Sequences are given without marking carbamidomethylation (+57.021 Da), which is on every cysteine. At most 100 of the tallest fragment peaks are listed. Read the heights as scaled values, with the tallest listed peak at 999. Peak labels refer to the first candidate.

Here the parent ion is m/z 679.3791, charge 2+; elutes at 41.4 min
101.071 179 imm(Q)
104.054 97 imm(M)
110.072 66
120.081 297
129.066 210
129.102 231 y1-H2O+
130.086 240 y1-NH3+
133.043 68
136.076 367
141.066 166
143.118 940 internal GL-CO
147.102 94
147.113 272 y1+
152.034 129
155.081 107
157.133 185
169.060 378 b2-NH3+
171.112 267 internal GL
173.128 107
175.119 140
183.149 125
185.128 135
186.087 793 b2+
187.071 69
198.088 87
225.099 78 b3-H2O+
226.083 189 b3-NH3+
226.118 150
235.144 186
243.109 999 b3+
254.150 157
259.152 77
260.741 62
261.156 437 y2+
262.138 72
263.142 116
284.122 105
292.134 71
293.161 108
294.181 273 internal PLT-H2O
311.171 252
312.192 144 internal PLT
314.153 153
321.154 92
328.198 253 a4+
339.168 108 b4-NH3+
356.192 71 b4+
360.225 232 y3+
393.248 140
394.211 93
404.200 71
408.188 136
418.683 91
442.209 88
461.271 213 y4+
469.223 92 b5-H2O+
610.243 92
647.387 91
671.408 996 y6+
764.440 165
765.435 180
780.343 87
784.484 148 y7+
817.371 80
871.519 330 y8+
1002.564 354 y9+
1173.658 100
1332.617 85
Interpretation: GQGLMSLPLTVNK (99%)
Precursor error: +0.1 ppm | Intensity explained: 60% | Protein: LOW QUALITY PROTEIN: complement C3 (LOC106586139, A0A1S3PMF1) | Residues: 508-520 | Taxon: Salmo salar | Order not fixed by the main ion series: G1-Q2, P8-L9

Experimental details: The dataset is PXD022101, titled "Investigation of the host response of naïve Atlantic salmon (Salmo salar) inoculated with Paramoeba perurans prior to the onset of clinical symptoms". The specimen is from Salmo salar. Sample conditions: material: blood serum. The protease used was trypsin. Fragment spectra were generated by HCD and measured on Q Exactive.